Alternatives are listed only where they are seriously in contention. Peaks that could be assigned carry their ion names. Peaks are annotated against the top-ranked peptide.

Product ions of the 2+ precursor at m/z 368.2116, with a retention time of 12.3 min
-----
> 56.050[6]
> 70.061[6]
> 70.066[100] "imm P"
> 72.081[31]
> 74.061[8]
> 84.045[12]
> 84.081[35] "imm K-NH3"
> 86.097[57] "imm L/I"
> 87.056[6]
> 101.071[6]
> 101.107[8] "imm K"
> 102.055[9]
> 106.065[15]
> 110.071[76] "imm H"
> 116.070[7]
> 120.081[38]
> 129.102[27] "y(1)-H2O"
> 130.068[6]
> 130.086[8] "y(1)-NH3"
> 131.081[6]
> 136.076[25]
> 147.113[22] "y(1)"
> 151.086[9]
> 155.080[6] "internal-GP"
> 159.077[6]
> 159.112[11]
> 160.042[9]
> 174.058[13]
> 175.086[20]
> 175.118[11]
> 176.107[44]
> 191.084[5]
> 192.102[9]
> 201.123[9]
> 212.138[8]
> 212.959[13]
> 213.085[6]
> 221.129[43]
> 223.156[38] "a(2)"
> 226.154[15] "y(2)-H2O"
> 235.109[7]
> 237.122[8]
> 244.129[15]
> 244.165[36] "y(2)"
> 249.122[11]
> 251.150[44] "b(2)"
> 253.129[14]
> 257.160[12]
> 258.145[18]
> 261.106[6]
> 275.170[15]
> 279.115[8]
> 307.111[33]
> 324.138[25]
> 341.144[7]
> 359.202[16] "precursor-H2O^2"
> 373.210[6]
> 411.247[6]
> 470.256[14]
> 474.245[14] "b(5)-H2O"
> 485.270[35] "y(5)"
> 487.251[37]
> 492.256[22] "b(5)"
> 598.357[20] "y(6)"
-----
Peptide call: HLGPSPK
Conf.: fairly high, 95%
Could also be: n/a
Formula: C33H54N10O9; Theoretical neutral mass: 734.4075 Da; Intensity explained: 48%; Bond coverage: 4 of 6; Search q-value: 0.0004; Measured neutral mass: 734.409 Da

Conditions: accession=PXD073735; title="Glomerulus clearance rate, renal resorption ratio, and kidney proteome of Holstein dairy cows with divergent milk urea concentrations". Sample species: Bos taurus. The sample: strain: German Holstein; material: kidney cortex and medulla; medium: total mixed ration, 15% crude protein. The protease here was trypsin. Data acquired on Q Exactive HF.